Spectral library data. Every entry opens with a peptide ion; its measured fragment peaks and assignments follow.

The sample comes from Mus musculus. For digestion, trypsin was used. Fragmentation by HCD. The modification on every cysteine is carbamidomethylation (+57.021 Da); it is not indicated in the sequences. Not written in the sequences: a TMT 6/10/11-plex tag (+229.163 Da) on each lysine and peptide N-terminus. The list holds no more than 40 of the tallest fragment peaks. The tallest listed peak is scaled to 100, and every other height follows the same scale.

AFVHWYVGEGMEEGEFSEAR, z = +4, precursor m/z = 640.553
102.0553 -- 100 (Imm-E),
104.0532 -- 45 (Imm-M),
110.0715 -- 41 (Imm-H),
120.0809 -- 71 (Imm-F),
136.0754 -- 10 (Imm-Y),
141.0656 -- 10,
158.0922 -- 10 (y1-NH3),
159.0767 -- 16 (int GE-CO),
159.0916 -- 71 (Imm-W),
169.0607 -- 10 (int GE-H2O),
175.1189 -- 23 (y1),
187.0712 -- 31 (int GE),
229.1292 -- 12 (y2-NH3),
230.1703 -- 18 (cleaved tag),
241.0821 -- 16,
244.0926 -- 10 (int GEG),
246.1558 -- 43 (y2),
248.1804 -- 11,
341.1968 -- 13,
342.7050 -- 64 (b4++),
375.1986 -- 15 (y3),
376.2750 -- 21,
421.7465 -- 10,
435.7442 -- 64 (b5++),
447.3130 -- 22,
448.2755 -- 16 (b2),
462.2305 -- 47 (y4),
503.2788 -- 14,
517.2767 -- 41 (b6++),
517.7783 -- 46 (b6++ iso1),
547.3442 -- 39 (b3),
566.8084 -- 19 (b7++),
609.2986 -- 44 (y5),
684.4022 -- 72 (b4),
688.3528 -- 25 (b10++),
688.8532 -- 44,
738.3370 -- 12 (y6),
795.3619 -- 35 (y7),
924.4017 -- 12 (y8),
1053.4467 -- 10 (y9)
Confidence in the match: 99%

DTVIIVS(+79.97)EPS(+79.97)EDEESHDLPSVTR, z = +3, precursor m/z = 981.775
101.0714 -- 15,
102.0554 -- 21 (Imm-E),
110.0716 -- 74 (Imm-H),
136.0757 -- 28,
138.0549 -- 67,
142.0862 -- 19,
147.1015 -- 12,
168.0656 -- 25,
175.1187 -- 32 (y1),
186.0761 -- 20,
204.0866 -- 44,
226.1183 -- 19,
230.1702 -- 91 (cleaved tag),
248.1804 -- 70,
270.1445 -- 21,
274.0914 -- 16,
345.1973 -- 15 (b1),
376.2755 -- 45,
446.2451 -- 12 (b2),
507.2136 -- 13,
545.3124 -- 52 (b3),
559.3192 -- 60 (y5),
609.2859 -- 14,
658.3970 -- 83 (b4),
672.4035 -- 50 (y6),
771.4805 -- 44 (b5),
787.4309 -- 27 (y7),
805.8484 -- 17,
806.3481 -- 25,
840.8787 -- 12,
870.5496 -- 16 (b6),
877.1035 -- 22,
910.7895 -- 32,
916.7899 -- 100,
922.7985 -- 23,
925.4901 -- 14,
1011.5220 -- 19 (y9),
1038.9830 -- 17,
1068.6085 -- 21 (b8-H3PO4),
1680.7416 -- 16
Confidence in the match: 90%
Alternatives: DTVIIVS(+79.97)EPSEDEES(+79.97)HDLPSVTR - 5%

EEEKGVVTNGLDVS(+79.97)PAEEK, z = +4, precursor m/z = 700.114
102.0552 -- 10 (Imm-E),
110.0715 -- 18,
139.0864 -- 19,
141.1021 -- 13,
167.0814 -- 25,
169.0970 -- 15,
195.0763 -- 15,
230.1700 -- 41 (cleaved tag),
238.1183 -- 20,
238.1546 -- 17,
248.1806 -- 16,
376.2752 -- 49 (y1),
401.7290 -- 15 (y5++),
436.2394 -- 16 (y6-H3PO4++),
485.7735 -- 11 (y7-H3PO4++),
487.7819 -- 8 (b4++),
505.3178 -- 53 (y2),
516.2925 -- 17 (b5++),
551.8284 -- 20,
565.8261 -- 44 (b6++),
615.3602 -- 43 (b7++),
616.3501 -- 11 (y3-H2O),
634.3607 -- 60 (y3),
650.6900 -- 28,
651.3738 -- 11,
656.6943 -- 60,
665.8839 -- 16 (b8++),
666.0248 -- 9,
671.6163 -- 8,
676.1188 -- 7,
705.3973 -- 54 (y4),
723.3972 -- 71,
751.9079 -- 82,
794.4542 -- 19,
802.4497 -- 10 (y5),
808.4507 -- 28,
865.9631 -- 100,
899.4692 -- 8,
950.0090 -- 19,
1085.5624 -- 8 (y8-H3PO4)
Confidence in the match: 90%

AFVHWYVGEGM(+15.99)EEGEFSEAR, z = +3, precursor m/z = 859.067
101.0711 -- 4,
102.0553 -- 8 (Imm-E),
110.0715 -- 73 (Imm-H),
120.0809 -- 24 (Imm-F),
132.0807 -- 4,
136.0757 -- 16 (Imm-Y),
159.0917 -- 100 (Imm-W),
175.1188 -- 20 (y1),
217.0817 -- 4 (int SE),
226.1181 -- 4,
230.1699 -- 14 (cleaved tag),
240.2317 -- 18,
246.1557 -- 14 (y2),
273.2124 -- 4 (a1),
285.9940 -- 4,
322.1548 -- 7,
342.7050 -- 60 (b4++),
376.2758 -- 6,
421.7478 -- 5,
435.7445 -- 21 (b5++),
436.2450 -- 22 (b5++ iso1),
448.2751 -- 26 (b2),
503.2795 -- 15,
517.7790 -- 6,
547.3439 -- 55 (b3),
609.2972 -- 6 (y5),
684.4023 -- 66 (b4),
756.1335 -- 5,
795.3640 -- 14 (y7),
924.4025 -- 7 (y8),
1053.4377 -- 7 (y9),
1379.5656 -- 19 (y13-CH4SO),
1380.5636 -- 21 (y13-CH4SO iso1),
1478.6285 -- 6 (y14-CH4SO),
1479.6477 -- 12
Confidence in the match: 99%